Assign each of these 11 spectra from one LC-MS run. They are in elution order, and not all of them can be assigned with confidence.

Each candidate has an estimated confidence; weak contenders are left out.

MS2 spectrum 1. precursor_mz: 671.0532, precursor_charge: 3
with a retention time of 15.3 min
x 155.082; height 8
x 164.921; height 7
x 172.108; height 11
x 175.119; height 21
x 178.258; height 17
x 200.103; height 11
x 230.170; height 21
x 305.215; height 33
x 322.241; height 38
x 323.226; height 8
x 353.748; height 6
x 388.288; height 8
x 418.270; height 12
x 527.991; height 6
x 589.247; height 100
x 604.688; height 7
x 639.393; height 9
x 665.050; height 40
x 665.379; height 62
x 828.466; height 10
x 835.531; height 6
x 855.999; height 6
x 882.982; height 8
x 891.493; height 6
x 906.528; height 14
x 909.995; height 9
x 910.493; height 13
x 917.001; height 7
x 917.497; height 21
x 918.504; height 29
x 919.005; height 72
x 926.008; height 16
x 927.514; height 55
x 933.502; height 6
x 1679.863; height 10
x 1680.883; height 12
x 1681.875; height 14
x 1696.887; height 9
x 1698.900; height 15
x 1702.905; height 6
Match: QATENAK(+304.21)EEVK(+304.21)R (prob. 70%)
Precursor neutral mass: 2010.138 Da
Matched peaks: 172.108 a2, 175.119 y1, 200.103 b2, 305.215 whole tag, 353.748 y3²⁺, 418.270 y4²⁺, 604.688 y10³⁺, 665.050 parent-H2O³⁺, 665.379 parent-NH3³⁺, 835.531 y4, 855.999 y9²⁺, 906.528 y10²⁺

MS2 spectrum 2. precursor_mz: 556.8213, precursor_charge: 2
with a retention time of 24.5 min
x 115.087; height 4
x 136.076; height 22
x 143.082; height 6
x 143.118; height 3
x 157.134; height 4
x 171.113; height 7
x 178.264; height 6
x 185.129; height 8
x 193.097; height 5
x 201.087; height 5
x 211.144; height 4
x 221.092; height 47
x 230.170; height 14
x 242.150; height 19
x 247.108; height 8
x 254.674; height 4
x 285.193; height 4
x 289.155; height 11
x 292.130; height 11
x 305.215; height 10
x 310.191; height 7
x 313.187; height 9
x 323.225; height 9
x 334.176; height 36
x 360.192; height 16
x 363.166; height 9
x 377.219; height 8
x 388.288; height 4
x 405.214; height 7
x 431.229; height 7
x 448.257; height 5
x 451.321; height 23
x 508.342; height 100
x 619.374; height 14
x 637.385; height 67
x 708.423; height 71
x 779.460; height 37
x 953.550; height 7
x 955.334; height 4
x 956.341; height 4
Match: YGLAAEGK(+304.21) (prob. 99%)
Mass error: +7.4 ppm
Intensity explained: 80%
Species: Mus musculus
Precursor neutral mass: 1111.628 Da
Matched peaks: 115.087 AA-CO internal, 136.076 Y immonium, 143.082 AA internal, 143.118 GL-CO internal, 157.134 LA-CO internal, 171.113 GL internal, 185.129 LA internal, 193.097 a2, 201.087 AE internal, 221.092 b2, 242.150 GLA internal, 305.215 whole tag, 313.187 GLAA internal, 334.176 b3, 377.219 a4, 405.214 b4, 451.321 y1, 508.342 y2, 619.374 y3-H2O, 637.385 y3, 708.423 y4, 779.460 y5

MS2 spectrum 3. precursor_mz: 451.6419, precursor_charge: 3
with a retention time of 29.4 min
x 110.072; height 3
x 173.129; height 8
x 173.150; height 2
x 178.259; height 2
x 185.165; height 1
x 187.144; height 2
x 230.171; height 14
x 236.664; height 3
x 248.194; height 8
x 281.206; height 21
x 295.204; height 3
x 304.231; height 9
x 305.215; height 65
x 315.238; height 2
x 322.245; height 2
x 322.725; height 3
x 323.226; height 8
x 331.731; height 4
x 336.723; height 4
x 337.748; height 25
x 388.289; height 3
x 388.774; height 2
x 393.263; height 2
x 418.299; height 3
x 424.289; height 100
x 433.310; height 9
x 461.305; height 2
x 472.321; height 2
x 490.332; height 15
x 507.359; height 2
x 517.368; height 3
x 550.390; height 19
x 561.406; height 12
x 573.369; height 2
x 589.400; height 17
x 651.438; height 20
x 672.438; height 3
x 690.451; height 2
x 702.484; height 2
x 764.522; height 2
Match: K(+304.21)GVITVK(+304.21) (prob. 50%); else (+304.21)-KGVITVK(+304.21) (prob. 15%)
The doubt is over which residue is modified.
Precursor neutral mass: 1351.904 Da
Matched peaks, assuming the first: 236.664 b2-H2O²⁺, 295.204 b3²⁺, 305.215 whole tag, 393.263 b5-H2O²⁺, 433.310 y1-H2O, 472.321 b2-H2O, 490.332 b2, 550.390 y2, 561.406 a3, 589.400 b3, 651.438 y3, 702.484 b4, 764.522 y4

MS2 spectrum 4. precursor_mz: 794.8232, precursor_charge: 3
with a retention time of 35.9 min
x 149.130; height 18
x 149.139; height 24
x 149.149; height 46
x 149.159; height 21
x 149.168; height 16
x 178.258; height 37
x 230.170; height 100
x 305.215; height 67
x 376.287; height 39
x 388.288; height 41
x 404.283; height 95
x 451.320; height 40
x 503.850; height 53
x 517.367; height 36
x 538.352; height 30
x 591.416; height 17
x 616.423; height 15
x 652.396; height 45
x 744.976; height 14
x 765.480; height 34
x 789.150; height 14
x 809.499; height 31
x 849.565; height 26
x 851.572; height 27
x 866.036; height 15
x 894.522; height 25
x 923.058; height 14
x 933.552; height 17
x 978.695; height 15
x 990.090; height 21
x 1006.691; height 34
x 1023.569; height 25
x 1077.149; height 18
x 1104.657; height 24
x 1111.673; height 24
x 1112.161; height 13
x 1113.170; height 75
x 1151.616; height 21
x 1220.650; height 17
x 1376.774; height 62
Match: VLGK(+304.21)PK(+304.21)QEELNSK(+304.21) (prob. 99%)
Mass error: +0.6 ppm
Intensity explained: 31%
Species: Mus musculus
Precursor neutral mass: 2381.448 Da
Matched peaks: 305.215 whole tag, 451.320 y1, 538.352 y2, 616.423 b6²⁺, 652.396 y3, 744.976 b8²⁺, 765.480 y4, 789.150 parent-NH3³⁺, 809.499 b9²⁺, 866.036 b10²⁺, 894.522 y5, 923.058 b11²⁺, 1023.569 y6, 1077.149 y11-NH3²⁺, 1151.616 y7

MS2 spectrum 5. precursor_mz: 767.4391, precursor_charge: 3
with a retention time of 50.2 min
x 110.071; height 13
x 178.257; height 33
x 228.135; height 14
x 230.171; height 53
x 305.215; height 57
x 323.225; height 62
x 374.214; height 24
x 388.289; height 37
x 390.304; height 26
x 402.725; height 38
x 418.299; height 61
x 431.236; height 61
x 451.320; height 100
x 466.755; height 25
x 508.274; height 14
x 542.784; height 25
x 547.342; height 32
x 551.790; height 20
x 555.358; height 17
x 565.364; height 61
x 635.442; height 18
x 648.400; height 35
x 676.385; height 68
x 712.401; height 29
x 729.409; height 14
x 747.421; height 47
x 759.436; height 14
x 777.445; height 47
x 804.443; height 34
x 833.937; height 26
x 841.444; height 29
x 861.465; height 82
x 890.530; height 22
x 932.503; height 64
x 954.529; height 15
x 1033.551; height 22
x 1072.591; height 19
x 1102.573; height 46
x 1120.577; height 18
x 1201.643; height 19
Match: (+304.21)-LEEAGGVTSTQIELNK(+304.21) as its M+3 isotope (prob. 99%)
Intensity explained: 40%
Species: Mus musculus
Precursor neutral mass: 2299.295 Da (M+3 peak)
Matched peaks: 305.215 whole tag, 390.304 a1, 418.299 b1, 451.320 y1, 547.342 b2, 565.364 y2, 676.385 b3, 729.409 b4-H2O, 747.421 b4, 804.443 b5, 861.465 b6

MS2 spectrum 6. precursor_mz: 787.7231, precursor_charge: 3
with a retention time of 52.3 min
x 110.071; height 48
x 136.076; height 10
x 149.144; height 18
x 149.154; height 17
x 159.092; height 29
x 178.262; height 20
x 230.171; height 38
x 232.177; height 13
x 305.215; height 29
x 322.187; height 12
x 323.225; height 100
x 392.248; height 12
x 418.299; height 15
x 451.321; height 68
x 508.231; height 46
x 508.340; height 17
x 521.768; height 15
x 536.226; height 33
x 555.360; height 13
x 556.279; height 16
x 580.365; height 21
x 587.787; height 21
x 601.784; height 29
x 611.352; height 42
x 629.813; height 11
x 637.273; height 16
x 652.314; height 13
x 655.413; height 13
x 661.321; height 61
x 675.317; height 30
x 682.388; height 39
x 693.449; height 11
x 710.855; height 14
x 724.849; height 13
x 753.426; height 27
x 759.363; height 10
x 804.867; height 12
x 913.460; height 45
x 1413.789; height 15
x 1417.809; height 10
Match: (+304.21)-Q(-17.03)TWHTTC(+57.02)FVC(+57.02)AAC(+57.02)K(+304.21) (prob. 70%)
Precursor neutral mass: 2360.147 Da
Matched peaks: 110.071 H immonium, 159.092 W immonium, 305.215 whole tag, 451.321 y1, 521.768 b6²⁺, 601.784 b7²⁺, 611.352 y2, 675.317 b8²⁺, 682.388 y3, 724.849 b9²⁺, 753.426 y4, 804.867 b10²⁺, 913.460 y5

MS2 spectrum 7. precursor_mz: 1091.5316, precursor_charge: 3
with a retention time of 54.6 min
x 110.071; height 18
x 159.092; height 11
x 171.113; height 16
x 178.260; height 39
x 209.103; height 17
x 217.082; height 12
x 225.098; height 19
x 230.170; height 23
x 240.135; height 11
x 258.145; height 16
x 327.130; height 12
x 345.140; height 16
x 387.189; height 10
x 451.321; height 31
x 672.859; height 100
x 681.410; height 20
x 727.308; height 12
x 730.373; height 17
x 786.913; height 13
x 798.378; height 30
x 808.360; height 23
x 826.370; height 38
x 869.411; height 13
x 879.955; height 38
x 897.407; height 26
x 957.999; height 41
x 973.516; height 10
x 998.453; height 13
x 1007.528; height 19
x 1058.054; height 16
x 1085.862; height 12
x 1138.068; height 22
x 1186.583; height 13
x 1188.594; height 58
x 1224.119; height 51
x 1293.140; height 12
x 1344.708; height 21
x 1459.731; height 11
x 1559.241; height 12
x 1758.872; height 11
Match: VASEQSSHATC(+57.02)TVGVWIDAGSRYETEK(+304.21) (prob. 99%)
Mass error: -0.3 ppm
Intensity explained: 87%
Species: Mus musculus
Precursor neutral mass: 3271.573 Da
Matched peaks: 110.071 H immonium, 159.092 W immonium, 171.113 b2, 209.103 HA internal, 217.082 SE internal, 225.098 SH internal, 240.135 b3-H2O, 258.145 b3, 327.130 SEQ-H2O internal, 345.140 SEQ internal, 387.189 b4, 451.321 y1, 672.859 y9²⁺, 681.410 y3, 730.373 y10²⁺, 786.913 y11²⁺, 798.378 a8, 808.360 b8-H2O, 826.370 b8, 869.411 a9, 879.955 y12²⁺, 897.407 b9, 957.999 y14²⁺, 973.516 y5, 998.453 b10, 1007.528 y15²⁺, 1058.054 y16²⁺, 1085.862 parent-NH3³⁺, 1138.068 y17²⁺, 1188.594 y18²⁺, 1224.119 y19²⁺, 1344.708 y9, 1459.731 y10

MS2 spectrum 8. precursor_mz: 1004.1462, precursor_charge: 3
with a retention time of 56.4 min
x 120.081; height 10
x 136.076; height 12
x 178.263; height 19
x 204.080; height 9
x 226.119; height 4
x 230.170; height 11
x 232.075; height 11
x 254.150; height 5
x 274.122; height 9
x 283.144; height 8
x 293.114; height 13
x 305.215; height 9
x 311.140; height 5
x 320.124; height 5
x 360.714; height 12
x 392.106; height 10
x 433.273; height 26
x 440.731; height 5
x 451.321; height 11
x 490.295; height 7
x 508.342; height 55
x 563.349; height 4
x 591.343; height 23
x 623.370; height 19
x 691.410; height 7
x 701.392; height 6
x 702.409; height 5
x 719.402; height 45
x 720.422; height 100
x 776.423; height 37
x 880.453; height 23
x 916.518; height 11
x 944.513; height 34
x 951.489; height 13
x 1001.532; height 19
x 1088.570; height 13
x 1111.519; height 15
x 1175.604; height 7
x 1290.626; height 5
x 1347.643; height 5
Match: (+304.21)-QGTQGPAGSSN(+0.98)GFYEIC(+57.02)AC(+57.02)PDGK(+304.21) (prob. 90%)
Mass error: +2.5 ppm
Intensity explained: 95%
Species: Mus musculus
Precursor neutral mass: 3009.417 Da
Matched peaks: 120.081 F immonium, 136.076 Y immonium, 204.080 C(+57.02)A-CO internal, 226.119 GPA internal, 232.075 C(+57.02)A internal, 274.122 IC(+57.02) internal, 283.144 FY-CO internal, 293.114 YE internal, 305.215 whole tag, 311.140 FY internal, 320.124 N(+0.98)GF internal, 360.714 y4²⁺, 392.106 C(+57.02)AC(+57.02) internal, 433.273 b1, 440.731 y5²⁺, 451.321 y1, 490.295 b2, 508.342 y2, 563.349 a3, 591.343 b3, 623.370 y3, 691.410 a4, 701.392 b4-H2O, 702.409 y4-H2O, 719.402 b4, 720.422 y4, 776.423 b5, 880.453 y5, 916.518 a7, 944.513 b7, 951.489 y6, 1001.532 b8, 1088.570 b9, 1111.519 y7, 1175.604 b10, 1290.626 b11, 1347.643 b12

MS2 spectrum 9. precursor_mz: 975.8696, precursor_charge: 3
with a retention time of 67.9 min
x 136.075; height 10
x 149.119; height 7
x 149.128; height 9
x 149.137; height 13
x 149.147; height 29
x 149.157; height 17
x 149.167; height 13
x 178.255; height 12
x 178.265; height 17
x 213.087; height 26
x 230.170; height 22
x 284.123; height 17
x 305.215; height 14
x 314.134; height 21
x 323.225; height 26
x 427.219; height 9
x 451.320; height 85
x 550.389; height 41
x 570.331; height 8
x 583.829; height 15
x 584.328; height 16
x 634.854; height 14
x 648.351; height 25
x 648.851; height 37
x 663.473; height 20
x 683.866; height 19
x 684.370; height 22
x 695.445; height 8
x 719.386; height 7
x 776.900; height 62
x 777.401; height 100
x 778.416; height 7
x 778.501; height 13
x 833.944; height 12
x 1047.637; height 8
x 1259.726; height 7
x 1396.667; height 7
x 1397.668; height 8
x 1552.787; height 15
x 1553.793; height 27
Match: (+304.21)-RAIETYQEAADLPDAPTDLVK(+304.21) as its M+1 isotope (prob. 99%)
Intensity explained: 76%
Species: Mus musculus
Precursor neutral mass: 2924.587 Da (M+1 peak)
Matched peaks: 136.075 Y immonium, 213.087 PD internal, 284.123 PDA internal, 305.215 whole tag, 314.134 PTD internal, 323.225 b3²⁺, 427.219 PTDL internal, 451.320 y1, 550.389 y2, 583.829 b7²⁺, 584.328 b7²⁺ iso1, 648.351 b8²⁺, 648.851 b8²⁺ iso1, 663.473 y3, 683.866 b9²⁺, 684.370 b9²⁺ iso1, 719.386 b10²⁺, 776.900 b11²⁺, 777.401 b11²⁺ iso1, 778.501 y4, 1047.637 y7, 1259.726 y9, 1552.787 b11, 1553.793 b11 iso1

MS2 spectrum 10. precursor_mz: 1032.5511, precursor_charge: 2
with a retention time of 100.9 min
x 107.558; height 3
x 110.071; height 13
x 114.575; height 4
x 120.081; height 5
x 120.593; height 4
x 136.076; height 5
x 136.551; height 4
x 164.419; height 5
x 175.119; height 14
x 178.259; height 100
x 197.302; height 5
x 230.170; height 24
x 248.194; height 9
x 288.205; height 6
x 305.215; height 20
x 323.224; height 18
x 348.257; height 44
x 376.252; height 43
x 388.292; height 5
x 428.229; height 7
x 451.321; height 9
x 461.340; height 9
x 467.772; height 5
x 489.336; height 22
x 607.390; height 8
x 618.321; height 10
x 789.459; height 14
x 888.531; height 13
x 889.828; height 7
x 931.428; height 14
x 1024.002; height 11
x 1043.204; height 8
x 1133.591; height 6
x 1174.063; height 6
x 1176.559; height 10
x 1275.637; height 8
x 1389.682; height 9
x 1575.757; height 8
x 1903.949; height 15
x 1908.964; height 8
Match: (+304.21)-AIWNVINW(+15.99)ENVTER (prob. 70%)
Precursor neutral mass: 2063.088 Da
Matched peaks: 175.119 y1, 305.215 whole tag, 348.257 a1, 376.252 b1, 461.340 a2, 489.336 b2, 618.321 y5, 789.459 b4, 888.531 b5, 931.428 y7-H2O, 1176.559 y9, 1275.637 y10, 1389.682 y11, 1575.757 y12

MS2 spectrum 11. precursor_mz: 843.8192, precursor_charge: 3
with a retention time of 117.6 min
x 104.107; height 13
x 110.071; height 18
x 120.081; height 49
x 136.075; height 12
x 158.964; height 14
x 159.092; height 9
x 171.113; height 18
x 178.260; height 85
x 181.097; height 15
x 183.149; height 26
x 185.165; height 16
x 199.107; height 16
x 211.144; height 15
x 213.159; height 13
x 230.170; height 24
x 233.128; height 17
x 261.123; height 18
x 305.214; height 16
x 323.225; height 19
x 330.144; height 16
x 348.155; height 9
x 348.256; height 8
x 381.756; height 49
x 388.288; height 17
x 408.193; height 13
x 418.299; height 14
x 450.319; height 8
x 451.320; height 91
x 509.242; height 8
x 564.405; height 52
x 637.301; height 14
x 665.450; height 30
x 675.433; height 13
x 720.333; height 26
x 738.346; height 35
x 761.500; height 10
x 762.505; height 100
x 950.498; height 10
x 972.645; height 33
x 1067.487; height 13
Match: VIPYFTQTPYSFLPLPTIK(+304.21) (prob. 90%)
Mass error: +4.0 ppm
Intensity explained: 70%
Species: Mus musculus
Precursor neutral mass: 2528.436 Da
Matched peaks: 120.081 F immonium, 136.075 Y immonium, 171.113 TP-CO internal, 181.097 TP-H2O internal, 183.149 IP-CO internal, 185.165 a2, 199.107 TP internal, 211.144 IP internal, 213.159 b2, 233.128 PY-CO internal, 261.123 PY internal, 305.214 whole tag, 330.144 PYS-H2O internal, 348.155 PYS internal, 381.756 y4²⁺, 408.193 PYF internal, 451.320 y1, 509.242 PYFT internal, 564.405 y2, 637.301 PYFTQ internal, 665.450 y3, 738.346 PYFTQT internal, 762.505 y4, 950.498 b8, 972.645 y6

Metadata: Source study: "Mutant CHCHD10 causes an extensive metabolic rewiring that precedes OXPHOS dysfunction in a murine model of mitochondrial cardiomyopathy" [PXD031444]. organism=Mus musculus. Recorded for this sample: material: heart. The protease here was trypsin. Which instrument and fragmentation? Orbitrap Fusion Lumos and HCD.